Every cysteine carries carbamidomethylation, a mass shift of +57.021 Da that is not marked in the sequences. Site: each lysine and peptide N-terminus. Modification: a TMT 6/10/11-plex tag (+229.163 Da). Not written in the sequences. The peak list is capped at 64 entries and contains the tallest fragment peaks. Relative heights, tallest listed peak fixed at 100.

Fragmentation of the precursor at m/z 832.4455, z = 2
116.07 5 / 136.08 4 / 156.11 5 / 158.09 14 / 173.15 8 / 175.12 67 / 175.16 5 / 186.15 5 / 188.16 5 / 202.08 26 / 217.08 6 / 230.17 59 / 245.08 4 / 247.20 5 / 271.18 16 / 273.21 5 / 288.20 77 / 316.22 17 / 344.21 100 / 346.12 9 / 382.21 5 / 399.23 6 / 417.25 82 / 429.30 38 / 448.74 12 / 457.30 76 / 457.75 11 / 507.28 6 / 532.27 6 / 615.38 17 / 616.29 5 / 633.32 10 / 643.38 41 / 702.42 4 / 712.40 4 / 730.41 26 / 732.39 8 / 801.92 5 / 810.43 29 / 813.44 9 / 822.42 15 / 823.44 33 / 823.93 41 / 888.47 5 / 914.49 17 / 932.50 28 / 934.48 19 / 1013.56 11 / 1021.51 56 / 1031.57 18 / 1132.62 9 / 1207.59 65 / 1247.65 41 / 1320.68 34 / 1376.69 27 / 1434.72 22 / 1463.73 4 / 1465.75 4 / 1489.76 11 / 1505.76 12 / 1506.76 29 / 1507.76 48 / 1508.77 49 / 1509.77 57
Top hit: NLWSTTVTDELR, 99%
Formula: C70[13C]4H119N18[15N]O24; Calculated monoisotopic mass: 1662.8780 Da; Matched intensity: 74%; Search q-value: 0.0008; Neutral mass: 1662.876 Da; Stretches of unproven order: none
What each peak is:
m/z 158.09: y1-NH3
m/z 175.12: y1
m/z 217.08: int. TD
m/z 230.17: cleaved tag
m/z 245.08: int. DE
m/z 271.18: y2-NH3
m/z 288.20: y2
m/z 316.22: a1
m/z 344.21: b1
m/z 346.12: int. TDE
m/z 399.23: y3-H2O
m/z 417.25: y3
m/z 429.30: a2
m/z 457.30: b2
m/z 532.27: y4
m/z 615.38: a3
m/z 616.29: y5-NH3
m/z 633.32: y5
m/z 643.38: b3
m/z 702.42: a4
m/z 712.40: b4-H2O
m/z 730.41: b4
m/z 732.39: y6
m/z 813.44: b5-H2O
m/z 823.44: p-H2O++
m/z 823.93: p-NH3++
m/z 914.49: b6-H2O
m/z 932.50: b6
m/z 934.48: y8
m/z 1013.56: b7-H2O
m/z 1021.51: y9
m/z 1031.57: b7
m/z 1132.62: b8
m/z 1207.59: y10
m/z 1247.65: b9
m/z 1320.68: y11
m/z 1376.69: b10

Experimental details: The origin of the sample is Chryseobacterium sp. P567. The sample: strain: WX1; material: cells; time: 24 h; medium: doxycycline degradation medium. Protease: trypsin. Acquired on Orbitrap Exploris 480 with HCD.